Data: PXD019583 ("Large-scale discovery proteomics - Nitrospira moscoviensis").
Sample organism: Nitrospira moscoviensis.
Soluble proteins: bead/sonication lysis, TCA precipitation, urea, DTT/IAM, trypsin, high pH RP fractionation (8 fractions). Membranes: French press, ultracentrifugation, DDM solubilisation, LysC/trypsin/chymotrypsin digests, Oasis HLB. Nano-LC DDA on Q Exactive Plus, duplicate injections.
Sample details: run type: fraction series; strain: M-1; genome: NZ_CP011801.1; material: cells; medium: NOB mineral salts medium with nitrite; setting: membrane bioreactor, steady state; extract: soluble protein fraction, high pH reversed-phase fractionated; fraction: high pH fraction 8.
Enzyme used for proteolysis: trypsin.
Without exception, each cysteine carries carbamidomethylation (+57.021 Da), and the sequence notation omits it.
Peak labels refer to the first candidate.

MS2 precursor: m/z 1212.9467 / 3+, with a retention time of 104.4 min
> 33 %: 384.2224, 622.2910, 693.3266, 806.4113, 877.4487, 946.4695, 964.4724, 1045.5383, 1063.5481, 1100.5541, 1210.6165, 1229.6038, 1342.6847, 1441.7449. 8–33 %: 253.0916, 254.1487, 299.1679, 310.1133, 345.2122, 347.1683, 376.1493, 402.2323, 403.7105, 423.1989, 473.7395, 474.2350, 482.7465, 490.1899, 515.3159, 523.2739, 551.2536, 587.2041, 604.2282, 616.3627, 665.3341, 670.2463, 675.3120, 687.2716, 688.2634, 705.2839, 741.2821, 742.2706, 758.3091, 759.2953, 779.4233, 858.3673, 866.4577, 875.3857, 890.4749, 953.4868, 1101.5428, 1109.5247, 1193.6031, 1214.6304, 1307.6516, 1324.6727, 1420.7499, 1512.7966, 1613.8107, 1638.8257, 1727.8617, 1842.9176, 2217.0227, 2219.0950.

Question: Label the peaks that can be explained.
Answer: 345.2122 (y3), 402.2323 (y4), 515.3159 (y5), 616.3627 (y6), 779.4233 (y7), 866.4577 (y8), 953.4868 (y9), 1100.5541 (y10), 1229.6038 (y11), 1342.6847 (y12), 1441.7449 (y13), 1512.7966 (y14), 1727.8617 (y16), 253.0916 (b2), 310.1133 (b3), 423.1989 (b4), 551.2536 (b5), 622.2910 (b6), 693.3266 (b7), 347.1683 (b7²⁺), 806.4113 (b8), 403.7105 (b8²⁺), 877.4487 (b9), 964.4724 (b10), 482.7465 (b10²⁺), 1063.5481 (b11), 1210.6165 (b12), 1307.6516 (b13), 1420.7499 (b14), 384.2224 (y4-H2O), 1324.6727 (y12-H2O), 675.3120 (b7-H2O), 946.4695 (b10-H2O), 473.7395 (b10-H2O²⁺), 474.2350 (b10-NH3²⁺), 1045.5383 (b11-H2O), 523.2739 (b11-H2O²⁺), 1193.6031 (b12-NH3), 665.3341 (a7), 299.1679 (internal GLQ), 376.1493 (internal PDY), 490.1899 (internal PDYN), 705.2839 (internal PDYNNT)

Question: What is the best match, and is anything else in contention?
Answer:
1. DHGLQAALASVFPIPDYNNTAVLEFSSYTLGTPK, 0.99

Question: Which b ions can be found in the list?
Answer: b2, b3, b4, b5, b6, b7, b8, b9, b10, b11, b12, b13 and b14.

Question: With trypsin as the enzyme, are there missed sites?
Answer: There are none.